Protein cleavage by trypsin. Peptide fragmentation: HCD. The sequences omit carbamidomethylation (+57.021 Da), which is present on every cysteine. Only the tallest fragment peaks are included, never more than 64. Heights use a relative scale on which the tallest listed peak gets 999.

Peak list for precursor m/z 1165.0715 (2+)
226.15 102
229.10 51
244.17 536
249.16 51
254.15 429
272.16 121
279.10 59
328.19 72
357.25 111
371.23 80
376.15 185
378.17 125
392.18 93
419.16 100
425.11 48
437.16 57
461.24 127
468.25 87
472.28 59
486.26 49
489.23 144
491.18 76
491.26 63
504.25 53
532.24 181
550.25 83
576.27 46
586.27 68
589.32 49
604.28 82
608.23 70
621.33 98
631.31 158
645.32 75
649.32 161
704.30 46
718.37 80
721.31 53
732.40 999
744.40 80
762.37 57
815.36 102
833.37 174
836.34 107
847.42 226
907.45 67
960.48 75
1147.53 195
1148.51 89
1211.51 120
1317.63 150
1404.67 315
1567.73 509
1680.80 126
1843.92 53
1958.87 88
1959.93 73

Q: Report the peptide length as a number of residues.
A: 20 residues in total.

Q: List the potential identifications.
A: GTIVDYIYSNNEIDPYDIPK
Confidence: 99%
Alternatives: none found

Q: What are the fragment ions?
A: y2-H2O (226.15), y2 (244.17), b3-H2O (254.15), b3 (272.16), int(DY) (279.10), int(IVD) (328.19), y3 (357.25), b4 (371.23), int(DPY) (376.15), int(VDY) (378.17), int(DYI) (392.18), b5-H2O (468.25), y4 (472.28), b5 (486.26), int(IDPY) (489.23), int(DPYD) (491.18), a6 (621.33), b6-H2O (631.31), b6 (649.32), y6 (732.40), b7-H2O (744.40), y7 (847.42), y11 (1317.63), y12 (1404.67), y13 (1567.73), y14 (1680.80)

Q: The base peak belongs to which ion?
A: Peak m/z 732.40 -> y6: the last 6 residues (PYDIPK), charge 1+.